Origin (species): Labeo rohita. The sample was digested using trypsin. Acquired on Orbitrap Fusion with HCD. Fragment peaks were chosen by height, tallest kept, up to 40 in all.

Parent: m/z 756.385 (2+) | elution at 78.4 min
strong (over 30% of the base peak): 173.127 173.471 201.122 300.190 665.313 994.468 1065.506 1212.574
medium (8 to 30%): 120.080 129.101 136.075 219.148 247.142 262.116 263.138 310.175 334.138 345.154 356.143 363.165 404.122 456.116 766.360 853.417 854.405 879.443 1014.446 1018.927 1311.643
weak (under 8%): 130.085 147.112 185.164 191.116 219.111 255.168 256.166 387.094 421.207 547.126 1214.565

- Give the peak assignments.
  y1 +K at 147.112 | y2 +Y at 310.175 | y5 +PEE at 665.313 | y6 +T at 766.360 | y7 +L at 879.443 | y8 +D at 994.468 | y9 +A at 1065.506 | y10 +F at 1212.574 | y11 +V at 1311.643 | b2 +SL at 201.122 | b3 +V at 300.190 | y1-H2O at 129.101 | y1-NH3 at 130.085 | y3-H2O at 421.207 | a2 at 173.127 | int FA-CO at 191.116 | int FA at 219.111 | int VF-CO at 219.148 | int VF at 247.142 | int FAD at 334.138 | int PEE at 356.143 | immonium F at 120.080 | immonium Y at 136.075

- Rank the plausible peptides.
  SLVFADLTPEEYK
Match probability: 0.99

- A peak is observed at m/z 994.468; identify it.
  m/z 994.468 corresponds to y8, i.e. the last 8 residues (DLTPEEYK), charge 1+.

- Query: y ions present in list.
  y1, y2, y5, y6, y7, y8, y9, y10 and y11.